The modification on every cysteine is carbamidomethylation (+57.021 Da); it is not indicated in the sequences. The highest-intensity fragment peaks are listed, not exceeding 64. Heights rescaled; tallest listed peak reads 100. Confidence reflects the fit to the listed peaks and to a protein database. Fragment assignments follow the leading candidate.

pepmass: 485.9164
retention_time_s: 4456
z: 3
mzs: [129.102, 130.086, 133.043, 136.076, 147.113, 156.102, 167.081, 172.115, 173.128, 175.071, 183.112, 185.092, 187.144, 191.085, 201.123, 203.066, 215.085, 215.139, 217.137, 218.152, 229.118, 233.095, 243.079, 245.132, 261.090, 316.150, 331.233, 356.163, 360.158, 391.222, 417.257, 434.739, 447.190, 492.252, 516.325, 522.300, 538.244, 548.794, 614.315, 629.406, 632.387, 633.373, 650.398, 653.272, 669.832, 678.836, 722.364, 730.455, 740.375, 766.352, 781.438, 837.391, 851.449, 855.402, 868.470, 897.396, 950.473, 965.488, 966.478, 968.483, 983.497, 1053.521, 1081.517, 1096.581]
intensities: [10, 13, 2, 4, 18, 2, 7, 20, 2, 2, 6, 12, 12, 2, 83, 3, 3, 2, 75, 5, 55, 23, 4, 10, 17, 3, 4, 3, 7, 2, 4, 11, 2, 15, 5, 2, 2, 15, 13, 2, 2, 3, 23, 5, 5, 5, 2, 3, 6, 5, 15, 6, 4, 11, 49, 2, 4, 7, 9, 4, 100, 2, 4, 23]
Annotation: 983.497 y8, 201.123 a2, 217.137 MI-CO internal, 229.118 b2, 868.470 y7, 650.398 y5, 1096.581 y9, 233.095 EM-CO internal, 147.113 y1, 261.090 EM internal, 781.438 y6, 492.252 y8++, 548.794 y9++, 614.315 y10++, 130.086 y1-NH3, 434.739 y7++, 129.102 y1-H2O, 245.132 MI internal, 966.478 y8-NH3, 360.158 b3, 965.488 y8-H2O, 669.832 y11-H2O++, 678.836 y11++, 218.152 y2, 851.449 y7-NH3, 136.076 immonium Y, 243.079 EM-H2O internal, 331.233 y3, 316.150 IDS internal, 633.373 y5-NH3, 203.066 DS internal, 538.244 SMYR internal, 175.071 DS-CO internal, 447.190 MIDS internal, 391.222 y6++
Proposed peptide: VEMIDSMYRLAK [0.99]
Mods: none; Elemental formula: C63H106N16O19S2; Calculated monoisotopic mass: 1454.7262 Da; Error: +0.8 ppm; Backbone bonds with an ion: 10 of 11; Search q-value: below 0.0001

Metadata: Species of origin: Trichoplusia ni. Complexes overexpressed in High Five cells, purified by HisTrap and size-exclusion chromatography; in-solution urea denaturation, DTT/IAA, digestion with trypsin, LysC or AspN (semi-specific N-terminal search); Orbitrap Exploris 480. Enzymatic digestion was performed using trypsin. These are HCD spectra acquired on Orbitrap Exploris 480.